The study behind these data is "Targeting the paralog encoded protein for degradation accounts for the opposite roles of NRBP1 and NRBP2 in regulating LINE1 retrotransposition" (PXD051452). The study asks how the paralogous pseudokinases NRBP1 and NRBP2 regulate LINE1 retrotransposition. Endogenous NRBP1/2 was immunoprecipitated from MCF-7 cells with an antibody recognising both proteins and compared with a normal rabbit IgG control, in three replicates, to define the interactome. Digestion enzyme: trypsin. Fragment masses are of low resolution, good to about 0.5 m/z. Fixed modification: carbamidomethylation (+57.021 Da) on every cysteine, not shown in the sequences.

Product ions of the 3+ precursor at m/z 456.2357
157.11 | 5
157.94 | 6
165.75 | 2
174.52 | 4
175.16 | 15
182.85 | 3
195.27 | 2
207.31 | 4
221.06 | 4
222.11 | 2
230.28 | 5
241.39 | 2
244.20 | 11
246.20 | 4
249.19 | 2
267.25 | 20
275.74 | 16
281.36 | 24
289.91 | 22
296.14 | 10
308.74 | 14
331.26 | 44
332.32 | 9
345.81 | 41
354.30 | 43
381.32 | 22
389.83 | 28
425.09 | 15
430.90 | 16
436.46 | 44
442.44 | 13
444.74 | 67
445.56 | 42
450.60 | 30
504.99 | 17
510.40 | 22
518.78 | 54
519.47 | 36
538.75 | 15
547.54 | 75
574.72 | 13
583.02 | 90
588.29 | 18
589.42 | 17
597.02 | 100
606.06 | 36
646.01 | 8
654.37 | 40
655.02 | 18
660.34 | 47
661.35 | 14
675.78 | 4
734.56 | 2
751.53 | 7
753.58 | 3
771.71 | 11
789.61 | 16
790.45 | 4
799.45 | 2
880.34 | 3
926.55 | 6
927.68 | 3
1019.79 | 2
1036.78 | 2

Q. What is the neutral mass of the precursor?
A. It comes to 1365.685 Da, via (m/z − 1.00728) × 3.

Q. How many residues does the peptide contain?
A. The peptide is 11 residues long.

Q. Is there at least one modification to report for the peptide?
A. The answer is no.

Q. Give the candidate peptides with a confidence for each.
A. RRQHEAEEGVR - high

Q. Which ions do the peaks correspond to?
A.
175.16 y(1)
289.91 b(4)(2+)
296.14 b(2)-NH3
331.26 y(3)
354.30 b(5)(2+)
389.83 b(6)(2+)
450.60 prec-H2O(3+)
518.78 b(8)(2+)
538.75 b(9)-NH3(2+) or b(9)-H2O(2+)
547.54 b(9)(2+)
588.29 b(10)-NH3(2+) or b(10)-H2O(2+)
597.02 b(10)(2+)
606.06 y(10)(2+)
660.34 y(6)
661.35 y(6) isotope
789.61 y(7)
790.45 y(7) isotope
926.55 y(8)
927.68 y(8) isotope

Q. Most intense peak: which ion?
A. Assignment for m/z 597.02: b(10)(2+), i.e. the first 10 residues (RRQHEAEEGV), charge 2+.

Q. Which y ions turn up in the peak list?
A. y1, y3, y6, y7, y8 and y10.

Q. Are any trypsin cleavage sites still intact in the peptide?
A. Yes, 2: after R1 and R2.